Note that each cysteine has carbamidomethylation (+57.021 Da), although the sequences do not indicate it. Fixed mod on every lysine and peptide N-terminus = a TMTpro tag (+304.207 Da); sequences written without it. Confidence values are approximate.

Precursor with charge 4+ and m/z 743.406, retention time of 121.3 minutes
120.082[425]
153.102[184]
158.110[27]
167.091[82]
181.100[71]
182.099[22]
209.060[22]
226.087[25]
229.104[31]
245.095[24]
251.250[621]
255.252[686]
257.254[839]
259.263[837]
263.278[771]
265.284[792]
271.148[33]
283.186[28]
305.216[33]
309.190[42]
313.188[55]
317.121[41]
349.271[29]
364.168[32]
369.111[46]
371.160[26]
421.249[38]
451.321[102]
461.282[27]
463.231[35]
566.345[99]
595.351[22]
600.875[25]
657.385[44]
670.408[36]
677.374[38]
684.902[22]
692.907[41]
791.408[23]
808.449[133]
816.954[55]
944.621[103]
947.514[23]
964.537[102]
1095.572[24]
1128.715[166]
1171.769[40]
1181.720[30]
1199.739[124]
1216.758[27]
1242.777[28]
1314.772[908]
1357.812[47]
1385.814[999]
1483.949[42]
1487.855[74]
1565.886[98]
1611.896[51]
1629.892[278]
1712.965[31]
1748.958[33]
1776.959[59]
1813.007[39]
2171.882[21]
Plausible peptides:
1) RVIISAPSADAPM[Oxidation]FVMGVNQDK (very strong, 98%)
PTMs: oxidation on M13; Chemical formula: C118[13C]14H218N30[15N]4O38S2; Monoisotopic mass: 2969.5964 Da; Intensity explained: 40%; Bond coverage: 12 of 21; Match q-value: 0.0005; Observed mass: 2969.595 Da
Ions assigned:
* 451.321 = y(1)
* 566.345 = y(2)
* 808.449 = y(4)
* 964.537 = y(6)
* 1095.572 = y(7)
* 944.621 = b(6)
* 1128.715 = b(8)
* 1199.739 = b(9)
* 1314.772 = b(10)
* 1385.814 = b(11)
* 1629.892 = b(13)
* 1776.959 = b(14)
* 677.374 = y(3)-NH3
* 947.514 = y(6)-NH3
* 1181.720 = b(9)-H2O
* 684.902 = b(11)-NH3(2+)
* 1565.886 = b(13)-CH4SO
* 1611.896 = b(13)-H2O
* 1712.965 = b(14)-CH4SO
* 1357.812 = a(11)
* 1748.958 = a(14)
* 120.082 = immonium F
* 305.216 = cleaved tag

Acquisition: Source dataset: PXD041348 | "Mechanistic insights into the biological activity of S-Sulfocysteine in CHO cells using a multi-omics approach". The biological material was derived from Cricetulus griseus. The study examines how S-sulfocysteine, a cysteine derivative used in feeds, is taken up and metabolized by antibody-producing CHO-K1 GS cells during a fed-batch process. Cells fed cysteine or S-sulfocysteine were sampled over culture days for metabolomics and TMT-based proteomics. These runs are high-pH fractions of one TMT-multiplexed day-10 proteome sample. Recorded for this sample: run type: fraction series; strain: CHO-K1 GS; material: cells; extract: tryptic peptides, high pH reversed-phase fraction; fraction: fraction 4. Protease: trypsin. Analysis was carried out on timsTOF Pro.